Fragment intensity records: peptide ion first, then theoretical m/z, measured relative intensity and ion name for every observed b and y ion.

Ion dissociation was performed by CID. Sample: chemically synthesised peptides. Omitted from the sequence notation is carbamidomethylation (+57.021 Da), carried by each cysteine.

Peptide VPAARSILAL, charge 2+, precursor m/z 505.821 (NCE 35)
197.128 4 b2+
203.139 13 y2+
248.156 1 b5++
268.166 1 b3+
291.672 1 b6++
316.223 4 y3+
339.203 1 b4+
348.214 1 b7++
372.242 1 y7++
404.756 13 b8++
407.761 1 y8++
429.307 1 y4+
440.274 48 b9++
456.287 100 y9++
495.304 2 b5+
516.339 1 y5+
582.336 1 b6+
672.440 3 y6+
695.420 15 b7+
743.477 5 y7+
808.504 32 b8+
814.515 20 y8+
879.541 13 b9+
911.567 5 y9+

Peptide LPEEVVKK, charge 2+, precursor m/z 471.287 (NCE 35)
147.113 2 y1+
211.144 3 b2+
237.176 1 y4++
275.208 2 y2+
301.697 1 y5++
340.187 2 b3+
366.219 2 y6++
374.276 2 y3+
398.234 1 b7++
414.745 100 y7++
469.229 1 b4+
473.345 1 y4+
568.298 3 b5+
602.387 5 y5+
667.366 7 b6+
731.430 15 y6+
795.461 8 b7+
828.483 11 y7+

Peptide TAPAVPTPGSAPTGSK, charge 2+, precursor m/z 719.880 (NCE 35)
270.145 1 b3+
291.166 1 y3+
341.182 3 b4+
392.214 1 y4+
401.209 1 y9++
440.250 27 b5+
451.733 1 y10++
489.267 2 y5+
500.259 1 y11++
537.303 1 b6+
549.793 1 y12++
560.304 1 y6+
585.312 1 y13++
633.838 80 y14++
638.351 2 b7+
647.336 1 y7+
669.357 1 y15++
735.404 1 b8+
792.425 1 b9+
801.410 4 y9+
879.457 1 b10+
902.458 1 y10+
950.494 1 b11+
999.511 100 y11+
1047.547 1 b12+
1098.579 3 y12+
1148.595 1 b13+
1169.616 1 y13+
1205.616 1 b14+
1266.669 1 y14+

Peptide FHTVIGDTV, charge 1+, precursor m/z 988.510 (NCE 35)
285.135 14 b2+
334.161 1 y3+
386.182 18 b3+
391.182 1 y4+
485.251 27 b4+
504.266 15 y5+
598.335 77 b5+
603.335 11 y6+
655.356 20 b6+
704.383 19 y7+
770.383 96 b7+
841.441 6 y8+
871.431 100 b8+

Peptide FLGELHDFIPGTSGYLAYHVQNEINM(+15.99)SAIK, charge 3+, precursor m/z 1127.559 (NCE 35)
331.234 1 y3+
349.187 1 b6++
396.718 1 y7++
418.266 2 y4+
447.224 1 b4+
461.239 1 y8++
480.235 1 b8++
518.261 1 y9++
560.308 1 b5+
565.301 2 y5+
582.290 1 y10++
585.303 1 b10++
613.814 1 b11++
664.338 1 b12++
679.344 6 y6+
697.367 8 b6+
700.354 5 y12++
707.854 1 b13++
736.364 2 b14++
781.885 6 y13++
792.428 4 y7+
812.394 11 b7+
817.404 3 y14++
817.896 3 b15++
873.946 4 y15++
874.438 4 b16++
909.957 2 b17++
921.471 4 y8+
955.477 1 y16++
959.462 14 b8+
983.988 4 y17++
1027.504 6 y18++
1035.514 10 y9+
1060.018 14 b19++
1072.546 58 b9+
1106.539 100 y20++
1109.552 18 b20++
1155.065 92 y21++
1163.573 10 y10+
1169.599 1 b10+
1173.581 8 b21++
1211.607 6 y22++
1226.620 1 b11+
1230.603 6 b22++
1262.641 10 y11+
1285.141 18 y23++
1295.124 8 b23++
1327.668 2 b12+
1351.666 11 b24++
1399.700 9 y12+
1411.184 22 y25++
1414.700 1 b13+
1467.726 6 y26++
1471.722 2 b14+
1482.205 1 b26++
1525.721 1 b27++
1532.248 1 y27++
1560.758 2 y28++
1561.240 2 b28++
1562.763 7 y13+
1617.782 5 b29++
1633.800 4 y14+
1634.785 4 b15+
1746.884 1 y15+
1747.869 2 b16+
1818.906 2 b17+
1981.969 2 b18+

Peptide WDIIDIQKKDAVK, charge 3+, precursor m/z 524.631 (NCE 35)
147.113 1 y1+
159.113 4 y3++
246.181 1 y2+
280.674 1 y5++
302.114 19 b2+
317.218 8 y3+
344.721 2 y6++
408.751 2 y7++
415.198 7 b3+
432.245 5 y4+
465.293 54 y8++
522.806 1 y9++
560.340 3 y5+
570.824 6 b9++
579.348 40 y10++
628.338 7 b10++
635.890 100 y11++
643.309 6 b5+
663.856 8 b11++
688.435 2 y6+
693.404 53 y12++
713.390 21 b12++
756.393 1 b6+
816.494 1 y7+
884.451 1 b7+
929.578 1 y8+
1012.546 1 b8+
1044.605 1 y9+
1140.641 1 b9+
1255.668 1 b10+

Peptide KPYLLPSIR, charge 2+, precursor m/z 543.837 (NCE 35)
175.119 4 y1+
226.155 20 b2+
236.648 1 y4++
288.203 1 y2+
293.190 19 y5++
375.235 4 y3+
389.218 5 b3+
400.239 1 b7++
431.263 3 y7++
472.288 67 y4+
479.790 100 y8++
502.302 12 b4+
585.372 42 y5+
615.386 24 b5+
698.456 55 y6+
712.439 1 b6+
799.471 1 b7+
861.519 76 y7+
912.555 7 b8+
958.572 86 y8+